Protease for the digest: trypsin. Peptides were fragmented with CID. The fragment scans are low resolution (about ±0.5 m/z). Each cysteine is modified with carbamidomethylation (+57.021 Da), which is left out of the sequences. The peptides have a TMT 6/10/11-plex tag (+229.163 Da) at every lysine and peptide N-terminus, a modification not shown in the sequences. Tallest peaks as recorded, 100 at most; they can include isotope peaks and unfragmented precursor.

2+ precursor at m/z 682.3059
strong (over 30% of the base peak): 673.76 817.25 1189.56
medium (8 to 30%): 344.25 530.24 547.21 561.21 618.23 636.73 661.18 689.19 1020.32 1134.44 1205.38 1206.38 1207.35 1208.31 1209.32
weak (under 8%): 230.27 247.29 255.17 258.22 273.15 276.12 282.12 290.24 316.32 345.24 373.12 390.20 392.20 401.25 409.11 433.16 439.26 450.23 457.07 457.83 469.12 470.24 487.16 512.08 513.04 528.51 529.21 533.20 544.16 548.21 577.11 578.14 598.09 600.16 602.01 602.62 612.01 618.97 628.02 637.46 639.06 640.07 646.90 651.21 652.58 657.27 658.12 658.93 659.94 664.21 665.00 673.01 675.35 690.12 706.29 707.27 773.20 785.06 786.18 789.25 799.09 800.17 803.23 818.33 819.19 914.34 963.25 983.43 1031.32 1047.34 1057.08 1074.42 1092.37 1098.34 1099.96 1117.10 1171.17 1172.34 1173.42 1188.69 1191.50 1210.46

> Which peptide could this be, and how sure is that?
#1 NGCQQPCDR 0.99

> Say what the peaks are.
316.32 a_1, 344.25 b_1, 373.12 a_2, 401.25 b_2, 530.24 y_4-NH3, 533.20 a_3, 547.21 y_4, 548.21 y_4 M+1, 561.21 b_3, 658.12 y_5-NH3, 658.93 y_5-NH3 M+1, 675.35 y_5, 689.19 b_4, 690.12 b_4 M+1, 789.25 a_5, 800.17 b_5-NH3, 803.23 y_6, 817.25 b_5, 818.33 b_5 M+1, 963.25 y_7, 1020.32 y_8, 1074.42 b_7, 1172.34 b_8-NH3, 1173.42 b_8-NH3 M+1, 1189.56 b_8

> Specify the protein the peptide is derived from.
C-Maf-inducing protein (Cmip, Q9D486), residues 357 to 365.

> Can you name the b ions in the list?
b1, b2, b3, b4, b5, b7 and b8.

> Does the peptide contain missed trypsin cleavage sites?
It has none.

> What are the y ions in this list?
y4, y5, y6, y7 and y8.